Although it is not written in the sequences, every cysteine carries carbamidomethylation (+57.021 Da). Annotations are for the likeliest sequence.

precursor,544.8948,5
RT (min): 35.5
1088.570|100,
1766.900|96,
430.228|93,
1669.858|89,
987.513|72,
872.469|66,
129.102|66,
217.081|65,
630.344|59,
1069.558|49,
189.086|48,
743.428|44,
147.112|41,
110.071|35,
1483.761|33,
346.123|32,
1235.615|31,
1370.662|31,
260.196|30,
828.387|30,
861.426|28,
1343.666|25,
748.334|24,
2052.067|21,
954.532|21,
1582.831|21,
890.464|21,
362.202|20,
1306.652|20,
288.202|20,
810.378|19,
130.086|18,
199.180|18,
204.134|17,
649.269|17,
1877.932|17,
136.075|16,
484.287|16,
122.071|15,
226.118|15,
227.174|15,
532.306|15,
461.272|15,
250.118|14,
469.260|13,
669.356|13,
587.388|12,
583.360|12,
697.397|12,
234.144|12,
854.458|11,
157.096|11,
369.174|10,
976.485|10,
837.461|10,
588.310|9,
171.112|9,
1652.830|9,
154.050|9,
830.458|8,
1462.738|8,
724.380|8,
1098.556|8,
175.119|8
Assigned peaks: 110.071 immonium H | 129.102 y1-H2O | 130.086 y1-NH3 | 147.112 y1 | 234.144 y2 | 362.202 y4 | 461.272 y5 | 469.260 b9-NH3^2+ | 484.287 b5 | 532.306 y6 | 583.360 b6 | 669.356 y7 | 697.397 b7 | 954.532 b9 | 1069.558 y20^2+ | 1370.662 y13 | 1483.761 y14 | 1582.831 y15 | 1652.830 y16-NH3 | 1669.858 y16 | 1766.900 y17 | 1877.932 y18-H2O | 2052.067 b19
Proposed sequence: KGQGIVNKEPSVIGRPDFEHAVGASK (0.99)
Modifications: none
Precursor mass error: -1.1 ppm
Share of listed intensity explained: 38%
Bond coverage: 14 of 25
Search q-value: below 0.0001
Source protein: Nebulette (Nebl, Q0II04)
Position in protein: 199-224
Order not shown by the fragments: K1-I5, K8-E9, G14-E19, G23-A24

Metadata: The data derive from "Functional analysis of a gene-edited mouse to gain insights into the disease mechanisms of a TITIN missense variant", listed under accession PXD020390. Biological source: Mus musculus. Recorded for this sample: material: heart. enzyme=trypsin. The measurements were made on Q Exactive.